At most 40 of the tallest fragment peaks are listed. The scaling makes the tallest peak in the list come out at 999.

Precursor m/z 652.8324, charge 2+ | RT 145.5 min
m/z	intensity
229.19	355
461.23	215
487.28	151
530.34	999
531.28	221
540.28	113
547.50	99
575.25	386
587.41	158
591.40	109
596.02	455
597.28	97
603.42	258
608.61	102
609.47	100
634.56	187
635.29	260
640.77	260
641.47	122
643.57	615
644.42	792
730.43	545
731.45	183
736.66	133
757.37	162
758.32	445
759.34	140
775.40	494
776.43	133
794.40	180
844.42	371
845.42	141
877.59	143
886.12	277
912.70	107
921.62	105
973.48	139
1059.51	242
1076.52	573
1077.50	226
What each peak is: y(2) = 229.19, y(5) = 530.34, y(7) = 730.43, y(8) = 844.42, y(9) = 973.48, b(4) = 461.23, b(5) = 575.25, b(7) = 775.40, b(10) = 1076.52, b(7)-H2O = 757.37, b(7)-NH3 = 758.32, b(10)-NH3 = 1059.51, y(5) 13C = 531.28, y(7) 13C = 731.45, b(7)-NH3 13C = 759.34, b(7) 13C = 776.43, y(8) 13C = 845.42, b(10) 13C = 1077.50
Putative peptide: SMLENSLGPFPL
Match probability: 99%
PTMs: none
Elemental formula: C59H93N13O18S
Precursor mass error: +1.5 ppm
Intensity explained: 55%
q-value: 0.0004
Protein match: Desmocollin-2 (DSC2, Q02487)
Position in protein: 143-154
Observed mass: 1303.650 Da
Cleavage: one end was not made by the enzyme
Stretches of unproven order: S1-L3, S6-L7, G8-F10, P11-L12

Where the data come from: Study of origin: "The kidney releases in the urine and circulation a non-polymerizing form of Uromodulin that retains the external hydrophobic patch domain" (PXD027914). The sample was obtained from Homo sapiens. The sample: method: Orbitrap Fusion Lumos, chymotrypsin digest, CID. Protease: chymotrypsin. The peptide ions were fragmented by CID. The fragment scans are low resolution (about ±0.5 m/z).